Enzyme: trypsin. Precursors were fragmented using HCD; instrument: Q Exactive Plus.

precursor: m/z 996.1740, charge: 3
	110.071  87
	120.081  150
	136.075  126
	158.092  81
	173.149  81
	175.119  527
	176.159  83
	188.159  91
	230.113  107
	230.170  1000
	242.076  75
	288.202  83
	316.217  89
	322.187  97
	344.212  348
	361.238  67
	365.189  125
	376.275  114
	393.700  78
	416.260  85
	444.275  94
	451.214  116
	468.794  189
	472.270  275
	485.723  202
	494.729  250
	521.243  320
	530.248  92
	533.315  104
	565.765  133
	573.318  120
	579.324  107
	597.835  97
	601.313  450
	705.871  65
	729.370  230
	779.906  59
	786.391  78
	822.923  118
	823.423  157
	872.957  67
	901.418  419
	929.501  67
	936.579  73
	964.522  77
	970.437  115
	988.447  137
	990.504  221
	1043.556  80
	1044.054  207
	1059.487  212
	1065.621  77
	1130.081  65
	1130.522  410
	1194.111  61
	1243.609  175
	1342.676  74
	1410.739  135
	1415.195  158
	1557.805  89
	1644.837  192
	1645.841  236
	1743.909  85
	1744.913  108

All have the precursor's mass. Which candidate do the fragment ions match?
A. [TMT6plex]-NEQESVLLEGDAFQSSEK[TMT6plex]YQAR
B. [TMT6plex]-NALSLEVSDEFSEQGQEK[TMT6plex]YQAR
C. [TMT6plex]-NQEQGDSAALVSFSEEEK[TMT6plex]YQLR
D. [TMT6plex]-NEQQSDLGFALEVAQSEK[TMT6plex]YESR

[TMT6plex]-NQEQGDSAALVSFSEEEK[TMT6plex]YQLR, option C. b and y ions matched in the spectrum: 3 for A, 2 for B, 28 for C and 4 for D.

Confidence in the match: 99%
What each peak is: 120.08 imm F, 136.08 imm Y, 158.09 y1-NH3, 175.12 y1, 230.11 internal SAA, 230.17 whole tag, 288.20 y2, 316.22 a1, 344.21 b1, 416.26 y3, 444.28 a2, 468.79 y5(2+), 472.27 b2, 533.32 y6(2+), 573.32 a3, 579.32 y4, 597.84 y7(2+), 601.31 b3, 705.87 y9(2+), 729.37 b4, 786.39 b5, 822.92 y11(2+), 823.42 y11(2+) M+1, 901.42 b6, 936.58 y5, 964.52 y14(2+), 970.44 b7-H2O, 988.45 b7, 990.50 p-NH3(3+), 1043.56 y16(2+), 1059.49 b8, 1065.62 y6, 1130.52 b9, 1243.61 b10, 1342.68 b11, 1410.74 y9, 1557.81 y10, 1644.84 y11, 1645.84 y11 M+1, 1743.91 y12, 1744.91 y12 M+1